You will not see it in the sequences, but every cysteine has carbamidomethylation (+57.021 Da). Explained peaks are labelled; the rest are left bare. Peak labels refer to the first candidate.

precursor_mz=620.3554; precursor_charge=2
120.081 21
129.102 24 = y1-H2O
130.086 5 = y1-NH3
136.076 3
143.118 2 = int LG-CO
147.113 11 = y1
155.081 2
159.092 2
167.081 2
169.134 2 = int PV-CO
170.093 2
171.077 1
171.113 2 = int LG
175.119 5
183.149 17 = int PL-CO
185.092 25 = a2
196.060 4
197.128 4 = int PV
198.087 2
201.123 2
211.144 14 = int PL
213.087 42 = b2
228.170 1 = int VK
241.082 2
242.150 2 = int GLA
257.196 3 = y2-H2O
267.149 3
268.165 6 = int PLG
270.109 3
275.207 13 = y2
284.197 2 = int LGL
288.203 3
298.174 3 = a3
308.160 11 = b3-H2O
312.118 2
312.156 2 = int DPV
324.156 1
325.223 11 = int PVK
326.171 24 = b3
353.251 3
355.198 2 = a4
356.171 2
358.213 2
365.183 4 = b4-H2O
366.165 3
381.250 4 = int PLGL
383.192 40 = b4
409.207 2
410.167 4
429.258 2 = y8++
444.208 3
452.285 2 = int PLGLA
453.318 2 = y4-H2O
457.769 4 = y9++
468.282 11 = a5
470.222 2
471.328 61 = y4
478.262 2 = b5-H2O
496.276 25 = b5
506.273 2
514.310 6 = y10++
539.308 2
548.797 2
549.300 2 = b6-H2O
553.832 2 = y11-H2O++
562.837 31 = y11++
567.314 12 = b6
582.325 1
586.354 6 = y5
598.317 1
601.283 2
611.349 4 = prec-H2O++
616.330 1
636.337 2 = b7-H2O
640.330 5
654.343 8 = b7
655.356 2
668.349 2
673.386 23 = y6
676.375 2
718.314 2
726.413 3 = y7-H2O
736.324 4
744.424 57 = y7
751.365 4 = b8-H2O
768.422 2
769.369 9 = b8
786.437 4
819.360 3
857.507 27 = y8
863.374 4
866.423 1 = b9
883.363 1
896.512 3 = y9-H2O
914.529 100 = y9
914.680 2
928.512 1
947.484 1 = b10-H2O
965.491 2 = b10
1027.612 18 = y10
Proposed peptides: {"DPLGLASDPVKK": 0.90}
Modifications: none | Formula: C55H94N14O18 | Calculated mass: 1238.6871 Da | Share of listed intensity explained: 85% | Cleavages seen: 11 of 11 | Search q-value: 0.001 | From protein: Chlorophyll a-b binding protein CP29.2, chloroplastic (LHCB4.2, Q9XF88) | Species: Arabidopsis thaliana | Neutral mass: 1238.696 Da | Specificity: one end was not made by the enzyme | Order not shown by the fragments: none

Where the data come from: Organism of origin: Arabidopsis thaliana. Sample details: strain: Col-0; genotype: wild type; material: thylakoid grana fraction. Digestion enzyme: trypsin. These are HCD spectra acquired on Q Exactive.